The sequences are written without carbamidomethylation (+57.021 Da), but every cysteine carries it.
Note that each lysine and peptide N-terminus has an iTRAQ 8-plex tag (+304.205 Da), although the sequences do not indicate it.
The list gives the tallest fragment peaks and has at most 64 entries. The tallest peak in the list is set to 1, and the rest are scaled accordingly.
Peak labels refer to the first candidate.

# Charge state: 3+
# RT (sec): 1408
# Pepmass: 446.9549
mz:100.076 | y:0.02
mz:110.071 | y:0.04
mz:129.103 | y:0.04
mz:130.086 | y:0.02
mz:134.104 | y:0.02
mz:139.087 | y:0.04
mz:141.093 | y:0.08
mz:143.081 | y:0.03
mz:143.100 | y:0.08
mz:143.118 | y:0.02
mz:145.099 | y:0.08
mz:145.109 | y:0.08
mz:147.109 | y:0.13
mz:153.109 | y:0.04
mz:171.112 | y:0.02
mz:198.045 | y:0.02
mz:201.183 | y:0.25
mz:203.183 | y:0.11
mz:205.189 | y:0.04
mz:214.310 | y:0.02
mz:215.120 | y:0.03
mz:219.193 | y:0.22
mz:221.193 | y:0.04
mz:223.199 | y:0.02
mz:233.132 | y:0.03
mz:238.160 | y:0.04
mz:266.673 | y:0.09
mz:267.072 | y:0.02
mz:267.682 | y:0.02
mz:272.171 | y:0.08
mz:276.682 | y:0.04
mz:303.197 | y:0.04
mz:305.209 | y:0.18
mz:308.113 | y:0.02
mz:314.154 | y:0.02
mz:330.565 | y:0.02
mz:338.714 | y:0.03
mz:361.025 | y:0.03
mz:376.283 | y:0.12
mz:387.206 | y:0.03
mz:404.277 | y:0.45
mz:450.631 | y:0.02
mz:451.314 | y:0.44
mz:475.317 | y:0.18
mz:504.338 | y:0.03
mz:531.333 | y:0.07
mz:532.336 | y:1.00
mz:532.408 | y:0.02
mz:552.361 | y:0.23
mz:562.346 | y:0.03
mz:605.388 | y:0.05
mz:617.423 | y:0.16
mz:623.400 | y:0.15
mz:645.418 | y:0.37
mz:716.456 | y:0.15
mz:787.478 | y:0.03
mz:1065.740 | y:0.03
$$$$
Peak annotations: 451.314: y1 +K, 552.361: y2 +T, 276.682: y2 2+, 623.400: y3 +A, 404.277: b1 +V, 475.317: b2 +A, 532.336: b3 +G, 645.418: b4 +L, 716.456: b5 +A, 787.478: b6 +A, 267.682: y2-H2O 2+, 605.388: y3-H2O, 303.197: y3-H2O 2+, 338.714: y4-H2O 2+, 376.283: a1, 504.338: a3, 617.423: a4, 143.081: int AA, 143.118: int GL-CO, 171.112: int GL, 305.209: whole tag
ID: VAGLAATK
Confidence in the match: confident
PTMs: only the fixed ones
Formula: C46[13C]14H107N15[15N]2O16
Precursor error: -4.7 ppm
Cleavages seen: 7 of 7
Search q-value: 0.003
Residues the ladder does not order: none

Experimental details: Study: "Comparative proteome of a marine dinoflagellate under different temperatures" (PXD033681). Origin (species): Prorocentrum donghaiense. The sample: material: cells; medium: K medium in filtered seawater (30 psu); itraq mix: 19, 22, 25 and 28 °C, two biological replicates each. Enzyme used for proteolysis: trypsin. The mass spectrometer used was Q Exactive, with HCD as the fragmentation method.